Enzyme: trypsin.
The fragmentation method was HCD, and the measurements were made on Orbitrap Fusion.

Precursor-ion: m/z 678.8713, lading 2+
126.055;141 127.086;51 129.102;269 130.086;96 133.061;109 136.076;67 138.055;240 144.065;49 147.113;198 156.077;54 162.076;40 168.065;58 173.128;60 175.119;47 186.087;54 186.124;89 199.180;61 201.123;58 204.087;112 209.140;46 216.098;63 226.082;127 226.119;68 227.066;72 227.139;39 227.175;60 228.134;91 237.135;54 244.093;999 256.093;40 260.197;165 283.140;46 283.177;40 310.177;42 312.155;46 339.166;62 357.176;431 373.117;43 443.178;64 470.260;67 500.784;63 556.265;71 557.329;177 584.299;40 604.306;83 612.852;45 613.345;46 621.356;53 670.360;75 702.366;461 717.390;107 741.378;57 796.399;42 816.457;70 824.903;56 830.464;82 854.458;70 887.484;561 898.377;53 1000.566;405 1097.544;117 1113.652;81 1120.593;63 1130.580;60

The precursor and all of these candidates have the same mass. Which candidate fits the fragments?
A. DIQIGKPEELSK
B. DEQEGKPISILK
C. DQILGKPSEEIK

Answer: C
Matched b and y ions: 9 for A, 4 for B and 14 for C.

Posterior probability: 99%
Peaks accounted for:
129.102	y1-H2O
130.086	y1-NH3
147.113	y1
186.124	int(GK)
199.180	int(IL-CO)
216.098	a2
226.082	b2-H2O
227.066	b2-NH3
227.175	int(IL)
244.093	b2
260.197	y2
283.177	int(GKP)
339.166	b3-H2O
357.176	b3
443.178	int(PSEE)
470.260	b4
500.784	y9²⁺
556.265	int(PSEEI)
557.329	y10²⁺
621.356	y11²⁺
670.360	precursor-NH3²⁺
702.366	y6
830.464	y7
887.484	y8
1000.566	y9
1097.544	b10
1113.652	y10